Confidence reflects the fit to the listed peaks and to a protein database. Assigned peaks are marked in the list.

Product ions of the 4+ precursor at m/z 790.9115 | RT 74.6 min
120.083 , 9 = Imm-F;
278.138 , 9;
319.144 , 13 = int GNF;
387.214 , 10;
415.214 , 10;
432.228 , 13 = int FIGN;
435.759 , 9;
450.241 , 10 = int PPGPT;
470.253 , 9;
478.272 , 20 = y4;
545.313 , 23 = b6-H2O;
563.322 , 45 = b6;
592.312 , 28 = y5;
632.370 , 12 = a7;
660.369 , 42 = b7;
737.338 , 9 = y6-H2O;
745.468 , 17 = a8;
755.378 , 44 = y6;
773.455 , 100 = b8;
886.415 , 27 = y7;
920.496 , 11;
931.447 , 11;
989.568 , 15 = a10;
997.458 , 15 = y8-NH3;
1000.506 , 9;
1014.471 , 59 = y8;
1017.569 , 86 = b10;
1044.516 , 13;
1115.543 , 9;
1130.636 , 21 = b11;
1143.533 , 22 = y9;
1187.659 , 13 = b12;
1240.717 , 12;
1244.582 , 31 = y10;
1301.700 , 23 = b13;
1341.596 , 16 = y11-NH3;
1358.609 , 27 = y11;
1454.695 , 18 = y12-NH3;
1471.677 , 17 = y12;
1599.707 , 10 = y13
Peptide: LPPGPTPLPFIGNFLQLNTEQMYNSLMK (fairly confident)
Molecular formula: C146H226N34O40S2 | Monoisotopic mass: 3159.6137 Da | Matched intensity: 87%

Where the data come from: Protease: trypsin.